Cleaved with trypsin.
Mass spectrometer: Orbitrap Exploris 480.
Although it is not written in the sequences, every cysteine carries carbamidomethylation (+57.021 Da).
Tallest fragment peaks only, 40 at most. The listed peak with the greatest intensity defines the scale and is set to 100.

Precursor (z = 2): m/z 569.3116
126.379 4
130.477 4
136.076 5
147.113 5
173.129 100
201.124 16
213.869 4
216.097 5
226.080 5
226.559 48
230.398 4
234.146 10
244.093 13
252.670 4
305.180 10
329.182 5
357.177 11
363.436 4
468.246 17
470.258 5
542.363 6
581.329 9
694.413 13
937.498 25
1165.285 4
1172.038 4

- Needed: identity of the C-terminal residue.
  It is lysine (K).

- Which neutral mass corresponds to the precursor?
  Take the m/z, subtract 1.00728, multiply what remains by 2, and you get 1136.609 Da.

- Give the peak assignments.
  a2 at 173.13, y8 at 937.50, y4 at 468.25, b2 at 201.12, y6 at 694.41, int(NE) at 244.09, int(INE) at 357.18, y2 at 234.15, y3 at 305.18, y5 at 581.33, int(INEL) at 470.26, int(NE-28) at 216.10, y1 at 147.11, imm. Y at 136.08, int(NE-18) at 226.08

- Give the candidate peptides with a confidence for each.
  SINELLYASK - 0.99